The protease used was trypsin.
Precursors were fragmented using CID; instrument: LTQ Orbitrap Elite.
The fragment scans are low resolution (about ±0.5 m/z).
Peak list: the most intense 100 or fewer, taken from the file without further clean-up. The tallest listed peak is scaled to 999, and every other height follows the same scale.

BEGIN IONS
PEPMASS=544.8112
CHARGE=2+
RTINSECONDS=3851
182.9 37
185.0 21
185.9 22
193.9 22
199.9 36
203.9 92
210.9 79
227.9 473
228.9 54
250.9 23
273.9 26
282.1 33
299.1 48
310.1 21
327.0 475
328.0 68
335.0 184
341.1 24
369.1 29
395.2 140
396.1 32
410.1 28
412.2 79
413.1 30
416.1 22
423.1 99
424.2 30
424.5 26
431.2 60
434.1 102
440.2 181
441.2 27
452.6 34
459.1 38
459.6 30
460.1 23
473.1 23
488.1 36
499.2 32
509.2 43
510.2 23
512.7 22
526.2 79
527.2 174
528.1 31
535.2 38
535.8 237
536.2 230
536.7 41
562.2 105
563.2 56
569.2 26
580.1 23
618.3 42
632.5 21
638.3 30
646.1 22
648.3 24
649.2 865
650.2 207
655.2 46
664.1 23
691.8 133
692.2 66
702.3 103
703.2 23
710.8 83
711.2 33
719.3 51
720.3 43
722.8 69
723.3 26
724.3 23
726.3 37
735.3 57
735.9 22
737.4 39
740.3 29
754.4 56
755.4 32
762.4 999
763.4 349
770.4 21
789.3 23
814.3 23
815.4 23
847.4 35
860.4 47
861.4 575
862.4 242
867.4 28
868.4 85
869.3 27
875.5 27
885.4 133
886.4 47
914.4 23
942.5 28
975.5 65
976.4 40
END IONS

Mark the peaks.
203.9 -> y2, 210.9 -> b2-NH3, 227.9 -> b2, 299.1 -> a3, 310.1 -> b3-NH3, 327.0 -> b3, 335.0 -> y3, 412.2 -> a4, 416.1 -> y4-H2O, 423.1 -> b4-NH3, 424.2 -> b4-NH3 13C, 434.1 -> y4, 440.2 -> b4, 441.2 -> b4 13C, 509.2 -> b5-H2O, 527.2 -> b5, 528.1 -> b5 13C, 535.8 -> prec-H2O 2+, 562.2 -> y5, 638.3 -> b6-NH3, 649.2 -> y6, 650.2 -> y6 13C, 655.2 -> b6, 754.4 -> b7, 755.4 -> b7 13C, 762.4 -> y7, 763.4 -> y7 13C, 861.4 -> y8, 862.4 -> y8 13C, 867.4 -> b8-H2O, 868.4 -> b8-NH3, 869.3 -> b8-NH3 13C, 885.4 -> b8, 886.4 -> b8 13C, 975.5 -> y9, 976.4 -> y9 13C

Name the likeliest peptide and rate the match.
1. LNVLSQVMGK - 99%

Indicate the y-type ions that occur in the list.
y2, y3, y4, y5, y6, y7, y8 and y9.

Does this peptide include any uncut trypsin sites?
Count: 0.